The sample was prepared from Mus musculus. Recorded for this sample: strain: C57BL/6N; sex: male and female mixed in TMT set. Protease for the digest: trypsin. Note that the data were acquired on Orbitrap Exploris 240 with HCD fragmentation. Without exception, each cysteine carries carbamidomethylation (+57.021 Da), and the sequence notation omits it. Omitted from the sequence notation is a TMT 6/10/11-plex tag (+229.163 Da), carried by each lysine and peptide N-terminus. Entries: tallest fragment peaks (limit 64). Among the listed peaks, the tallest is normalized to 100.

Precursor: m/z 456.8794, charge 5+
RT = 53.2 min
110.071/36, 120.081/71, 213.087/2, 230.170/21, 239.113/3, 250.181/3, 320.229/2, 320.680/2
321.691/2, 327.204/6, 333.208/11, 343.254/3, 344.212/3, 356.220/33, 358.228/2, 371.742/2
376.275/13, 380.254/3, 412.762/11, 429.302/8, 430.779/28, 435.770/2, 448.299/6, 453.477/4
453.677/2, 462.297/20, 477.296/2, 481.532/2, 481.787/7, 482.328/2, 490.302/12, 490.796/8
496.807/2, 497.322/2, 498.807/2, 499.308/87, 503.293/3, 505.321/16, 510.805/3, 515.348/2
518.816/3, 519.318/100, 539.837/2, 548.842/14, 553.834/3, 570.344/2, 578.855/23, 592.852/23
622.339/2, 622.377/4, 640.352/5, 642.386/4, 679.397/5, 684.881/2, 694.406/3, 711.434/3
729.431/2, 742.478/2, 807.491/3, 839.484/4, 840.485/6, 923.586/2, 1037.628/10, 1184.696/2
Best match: IRPDIVNFVHTNLRK
Est. probability: 0.99
Not ruled out: none close
Formula: C98[13C]8H176N28[15N]2O25
Mass error: -1.1 ppm
Bonds covered: 11 of 14
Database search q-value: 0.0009
Taxon: Mus musculus
Observed mass: 2279.361 Da
Termini: one end was not made by the enzyme
Order taken from the database: P3-D4, N12-R14
What each peak is:
110.071/36 (imm H), 120.081/71 (imm F), 213.087/2 (internal PD), 230.170/21 (whole tag), 239.113/3 (internal HT), 250.181/3 (b2(2+)), 320.229/2 (unknown), 320.680/2 (unknown)
321.691/2 (unknown), 327.204/6 (internal IVN), 333.208/11 (y6(3+)), 343.254/3 (b1), 344.212/3 (unknown), 356.220/33 (b4(2+)), 358.228/2 (unknown), 371.742/2 (y4-NH3(2+))
376.275/13 (y1), 380.254/3 (y4(2+)), 412.762/11 (b5(2+)), 429.302/8 (unknown), 430.779/28 (y5(2+)), 435.770/2 (unknown), 448.299/6 (unknown), 453.477/4 (precursor-NH3(5+))
453.677/2 (precursor-NH3(5+) M+1), 462.297/20 (b6(2+)), 477.296/2 (unknown), 481.532/2 (unknown), 481.787/7 (unknown), 482.328/2 (b2-NH3), 490.302/12 (y6-H2O(2+)), 490.796/8 (y6-NH3(2+))
496.807/2 (unknown), 497.322/2 (unknown), 498.807/2 (unknown), 499.308/87 (y6(2+)), 503.293/3 (unknown), 505.321/16 (unknown), 510.805/3 (b7-NH3(2+)), 515.348/2 (y2-NH3)
518.816/3 (unknown), 519.318/100 (b7(2+)), 539.837/2 (y7-H2O(2+)), 548.842/14 (y7(2+)), 553.834/3 (unknown), 570.344/2 (unknown), 578.855/23 (unknown), 592.852/23 (b8(2+))
622.339/2 (unknown), 622.377/4 (y8(2+)), 640.352/5 (unknown), 642.386/4 (b9(2+)), 679.397/5 (y9(2+)), 684.881/2 (unknown), 694.406/3 (b4-NH3), 711.434/3 (b4)
729.431/2 (unknown), 742.478/2 (y4-NH3), 807.491/3 (b5-NH3), 839.484/4 (unknown), 840.485/6 (unknown), 923.586/2 (b6), 1037.628/10 (b7), 1184.696/2 (b8)